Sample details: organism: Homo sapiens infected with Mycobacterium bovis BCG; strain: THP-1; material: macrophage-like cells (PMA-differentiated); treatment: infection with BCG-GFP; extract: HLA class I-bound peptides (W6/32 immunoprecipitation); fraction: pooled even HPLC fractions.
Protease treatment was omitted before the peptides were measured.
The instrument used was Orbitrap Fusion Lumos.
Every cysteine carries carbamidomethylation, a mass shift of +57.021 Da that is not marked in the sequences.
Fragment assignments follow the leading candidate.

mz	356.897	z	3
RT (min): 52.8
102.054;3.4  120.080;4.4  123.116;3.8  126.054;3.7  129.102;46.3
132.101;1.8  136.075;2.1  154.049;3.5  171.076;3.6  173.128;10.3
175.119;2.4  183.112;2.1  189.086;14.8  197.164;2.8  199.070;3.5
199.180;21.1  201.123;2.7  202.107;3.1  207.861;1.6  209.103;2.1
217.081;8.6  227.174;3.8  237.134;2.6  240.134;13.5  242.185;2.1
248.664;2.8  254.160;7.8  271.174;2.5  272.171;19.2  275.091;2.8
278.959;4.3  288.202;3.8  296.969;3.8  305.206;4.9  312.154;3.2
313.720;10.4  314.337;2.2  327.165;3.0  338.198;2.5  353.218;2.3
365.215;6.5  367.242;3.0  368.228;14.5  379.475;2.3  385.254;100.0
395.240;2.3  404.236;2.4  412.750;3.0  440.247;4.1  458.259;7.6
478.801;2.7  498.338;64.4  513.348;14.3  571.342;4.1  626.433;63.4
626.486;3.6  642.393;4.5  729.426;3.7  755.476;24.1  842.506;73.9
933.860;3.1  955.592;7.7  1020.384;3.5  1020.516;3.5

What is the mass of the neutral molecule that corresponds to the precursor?
First m/z − 1.00728, then × 3: 1067.669 Da.

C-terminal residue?
L/I, leucine or isoleucine.

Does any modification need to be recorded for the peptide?
No modification to report.

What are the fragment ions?
132.101 y(1) | 288.202 y(2) | 385.254 y(3) | 498.338 y(4) | 626.433 y(5) | 313.720 y(5)^2 | 755.476 y(6) | 842.506 y(7) | 955.592 y(8) | 227.174 b(2) | 571.342 b(5) | 271.174 y(2)-NH3 | 367.242 y(3)-H2O | 368.228 y(3)-NH3 | 305.206 y(5)-NH3^2 | 412.750 y(7)-H2O^2 | 199.180 a(2) | 173.128 internal LS-CO | 183.112 internal LS-H2O | 189.086 internal SE-CO | 199.070 internal SE-H2O | 201.123 internal LS | 217.081 internal SE | 242.185 internal KL | 254.160 internal PR | 458.259 internal LSEK | 102.054 imm(E)

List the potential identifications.
LLSEKLPRL - 0.99

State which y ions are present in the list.
y1, y2, y3, y4, y5, y6, y7 and y8.

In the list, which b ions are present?
b2 and b5.